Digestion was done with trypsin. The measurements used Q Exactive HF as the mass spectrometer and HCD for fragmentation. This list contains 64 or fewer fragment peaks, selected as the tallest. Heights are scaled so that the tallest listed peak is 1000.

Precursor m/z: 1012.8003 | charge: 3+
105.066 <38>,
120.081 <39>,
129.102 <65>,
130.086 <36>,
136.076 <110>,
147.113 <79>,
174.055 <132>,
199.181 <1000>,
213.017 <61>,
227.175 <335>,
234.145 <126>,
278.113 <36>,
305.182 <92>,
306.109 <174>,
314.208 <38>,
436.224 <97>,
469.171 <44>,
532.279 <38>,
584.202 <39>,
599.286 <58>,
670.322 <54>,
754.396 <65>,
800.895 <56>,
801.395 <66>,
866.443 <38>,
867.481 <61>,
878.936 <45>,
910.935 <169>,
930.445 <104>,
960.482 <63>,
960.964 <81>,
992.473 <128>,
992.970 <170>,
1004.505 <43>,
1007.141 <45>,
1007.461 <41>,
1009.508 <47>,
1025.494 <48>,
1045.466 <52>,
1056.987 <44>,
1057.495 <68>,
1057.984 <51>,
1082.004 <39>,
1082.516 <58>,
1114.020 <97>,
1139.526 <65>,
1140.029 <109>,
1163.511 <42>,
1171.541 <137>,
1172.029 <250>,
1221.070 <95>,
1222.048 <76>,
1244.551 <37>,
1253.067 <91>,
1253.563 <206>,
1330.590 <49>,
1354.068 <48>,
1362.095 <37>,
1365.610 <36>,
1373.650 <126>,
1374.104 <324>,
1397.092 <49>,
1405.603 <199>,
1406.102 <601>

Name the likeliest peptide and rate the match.
LISW[Dioxidation]YDNEYGYSNRVVDLM[Oxidation]AYMASK
Posterior probability: 90%

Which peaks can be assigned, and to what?
199.181 -> a2, 1406.102 -> y23++ iso1, 227.175 -> b2, 1253.563 -> y21++ iso1, 1405.603 -> y23++, 306.109 -> internal SW[Dioxidation], 992.970 -> y17++ iso1, 910.935 -> y16++, 1171.541 -> y20++, 992.473 -> y17++, 234.145 -> y2, 136.076 -> immonium Y, 1140.029 -> y20-CH4SO++ iso1, 930.445 -> y8, 436.224 -> y4, 1114.020 -> y19++, 305.182 -> y3, 1253.067 -> y21++, 147.113 -> y1, 1057.495 -> y18++ iso1, 801.395 -> y14++ iso1, 1139.526 -> y20-CH4SO++, 129.102 -> y1-H2O, 599.286 -> y5, 800.895 -> y14++, 670.322 -> y6, 1045.466 -> y9, 1397.092 -> y23-NH3++, 878.936 -> y16-CH4SO++, 469.171 -> internal SW[Dioxidation]Y, 1056.987 -> y18++, 584.202 -> internal SW[Dioxidation]YD, 866.443 -> y8-CH4SO, 532.279 -> b4, 314.208 -> b3, 1244.551 -> y21-NH3++, 1362.095 -> y22++, 130.086 -> y1-NH3, 278.113 -> internal SW[Dioxidation]-CO

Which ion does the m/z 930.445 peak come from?
For m/z 930.445, the assignment is y8: the last 8 residues (LMAYMASK), charge 1+.

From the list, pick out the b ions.
b2, b3 and b4.

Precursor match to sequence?
Compared with the calculated m/z (1012.7966), the error amounts to +3.6 ppm.